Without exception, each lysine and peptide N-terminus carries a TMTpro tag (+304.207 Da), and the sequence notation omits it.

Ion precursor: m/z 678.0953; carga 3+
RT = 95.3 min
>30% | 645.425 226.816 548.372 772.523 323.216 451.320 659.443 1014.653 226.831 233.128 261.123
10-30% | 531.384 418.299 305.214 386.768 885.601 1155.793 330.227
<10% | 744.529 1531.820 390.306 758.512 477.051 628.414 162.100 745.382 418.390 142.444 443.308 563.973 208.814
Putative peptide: LLQLLEPYLPPK, probability 99%
Formula: C86[13C]14H164N16[15N]4O23 | Calculated monoisotopic mass: 2031.2629 Da | Precursor error: +0.6 ppm | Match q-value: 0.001 | Neutral mass: 2031.264 Da | Order not shown by the fragments: L5-E6, P7-Y8
Fragment matches: int. PY-CO (233.128), int. PY (261.123), intact tag (305.214), y3(2+) (323.216), a1 (390.306), b1 (418.299), y1 (451.320), b2 (531.384), y2 (548.372), y3 (645.425), b3 (659.443), a4 (744.529), y4 (758.512), b4 (772.523), b6 (1014.653)

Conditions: Peptides were generated by digestion with trypsin. Run on Orbitrap Fusion Lumos.